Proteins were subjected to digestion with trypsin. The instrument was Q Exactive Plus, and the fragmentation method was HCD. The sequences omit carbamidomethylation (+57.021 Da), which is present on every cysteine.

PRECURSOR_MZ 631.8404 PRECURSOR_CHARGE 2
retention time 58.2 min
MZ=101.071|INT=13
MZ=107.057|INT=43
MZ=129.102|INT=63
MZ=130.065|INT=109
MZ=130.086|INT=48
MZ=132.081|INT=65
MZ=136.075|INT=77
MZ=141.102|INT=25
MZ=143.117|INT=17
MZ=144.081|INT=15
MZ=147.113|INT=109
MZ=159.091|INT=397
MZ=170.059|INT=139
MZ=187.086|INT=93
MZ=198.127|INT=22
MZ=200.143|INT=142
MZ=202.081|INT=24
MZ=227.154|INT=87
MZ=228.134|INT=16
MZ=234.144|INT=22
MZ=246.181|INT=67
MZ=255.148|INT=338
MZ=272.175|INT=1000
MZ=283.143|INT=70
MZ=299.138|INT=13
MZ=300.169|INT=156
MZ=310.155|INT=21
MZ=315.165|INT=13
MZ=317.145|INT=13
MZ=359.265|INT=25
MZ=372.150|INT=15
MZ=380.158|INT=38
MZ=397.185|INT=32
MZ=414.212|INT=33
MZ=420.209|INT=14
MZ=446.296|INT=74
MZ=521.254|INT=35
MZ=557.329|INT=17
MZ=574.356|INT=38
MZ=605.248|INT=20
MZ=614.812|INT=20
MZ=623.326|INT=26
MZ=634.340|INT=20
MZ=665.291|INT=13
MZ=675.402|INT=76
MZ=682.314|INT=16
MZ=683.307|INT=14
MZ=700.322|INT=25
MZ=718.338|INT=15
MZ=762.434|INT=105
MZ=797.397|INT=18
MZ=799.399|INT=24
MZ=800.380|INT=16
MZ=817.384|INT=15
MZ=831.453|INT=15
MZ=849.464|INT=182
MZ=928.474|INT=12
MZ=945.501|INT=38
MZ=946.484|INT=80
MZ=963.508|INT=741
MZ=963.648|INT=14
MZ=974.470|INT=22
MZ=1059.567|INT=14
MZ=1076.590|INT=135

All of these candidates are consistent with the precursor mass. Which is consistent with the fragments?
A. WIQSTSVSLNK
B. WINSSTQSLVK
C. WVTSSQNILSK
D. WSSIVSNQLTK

Candidate B, WINSSTQSLVK. Compare the matched b and y ions: 4 for A, 13 for B, 4 for C and 2 for D.

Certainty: confident, 99%
Peaks accounted for:
101.07	immonium Q
129.10	y1-H2O
130.09	y1-NH3
147.11	y1
159.09	immonium W
202.08	internal NS
228.13	internal IN
246.18	y2
272.18	a2
300.17	b2
315.17	internal INS
317.15	internal STQ
359.27	y3
397.19	b3-NH3
414.21	b3
446.30	y4
557.33	y5-NH3
574.36	y5
623.33	p-NH3 2+
675.40	y6
762.43	y7
817.38	b7
831.45	y8-H2O
849.46	y8
945.50	y9-H2O
946.48	y9-NH3
963.51	y9
1059.57	y10-NH3
1076.59	y10